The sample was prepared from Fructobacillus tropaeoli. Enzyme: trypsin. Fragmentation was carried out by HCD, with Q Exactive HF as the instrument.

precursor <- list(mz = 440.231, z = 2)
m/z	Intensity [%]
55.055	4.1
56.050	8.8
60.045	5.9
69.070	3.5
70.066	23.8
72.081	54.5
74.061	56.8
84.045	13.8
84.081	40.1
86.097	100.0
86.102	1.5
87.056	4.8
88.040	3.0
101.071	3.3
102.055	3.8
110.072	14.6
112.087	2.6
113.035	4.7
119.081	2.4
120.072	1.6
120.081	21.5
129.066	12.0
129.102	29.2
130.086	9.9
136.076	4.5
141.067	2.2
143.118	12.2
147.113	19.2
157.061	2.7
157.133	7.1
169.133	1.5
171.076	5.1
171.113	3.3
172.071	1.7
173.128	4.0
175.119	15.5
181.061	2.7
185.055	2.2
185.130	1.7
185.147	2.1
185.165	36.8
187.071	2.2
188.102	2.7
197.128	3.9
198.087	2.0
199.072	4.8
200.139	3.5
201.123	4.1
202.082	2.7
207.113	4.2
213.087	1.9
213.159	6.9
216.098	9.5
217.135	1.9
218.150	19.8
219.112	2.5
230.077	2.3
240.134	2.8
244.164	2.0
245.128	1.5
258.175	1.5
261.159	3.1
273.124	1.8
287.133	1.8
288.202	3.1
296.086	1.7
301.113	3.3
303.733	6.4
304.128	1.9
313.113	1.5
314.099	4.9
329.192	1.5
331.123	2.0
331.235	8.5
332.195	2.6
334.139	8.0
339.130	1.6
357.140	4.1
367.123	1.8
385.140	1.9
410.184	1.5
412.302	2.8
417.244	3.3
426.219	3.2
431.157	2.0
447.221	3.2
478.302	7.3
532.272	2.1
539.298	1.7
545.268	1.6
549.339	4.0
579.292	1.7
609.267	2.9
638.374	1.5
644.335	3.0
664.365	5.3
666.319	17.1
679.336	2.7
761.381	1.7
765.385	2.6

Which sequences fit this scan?
#1 TNDAFLAK - almost certain, 99%

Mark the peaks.
147.11: y1 | 218.15: y2 | 331.24: y3 | 478.30: y4 | 549.34: y5 | 664.37: y6 | 216.10: b2 | 331.12: b3 | 129.10: y1-H2O | 130.09: y1-NH3 | 200.14: y2-H2O | 201.12: y2-NH3 | 761.38: y7-NH3 | 198.09: b2-H2O | 199.07: b2-NH3 | 313.11: b3-H2O | 314.10: b3-NH3 | 74.06: a1 | 188.10: a2 | 301.11: internal NDA | 332.20: internal AFL | 334.14: internal DAF | 447.22: internal DAFL | 84.08: Imm-K-NH3 | 86.10: Imm-L/I | 87.06: Imm-N | 88.04: Imm-D | 120.08: Imm-F

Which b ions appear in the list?
b2 and b3.

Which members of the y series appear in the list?
y1, y2, y3, y4, y5 and y6.

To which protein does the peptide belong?
Putative gluconeogenesis factor (FTRO_0060380, A0A3F3H4D4), residues 80 to 87.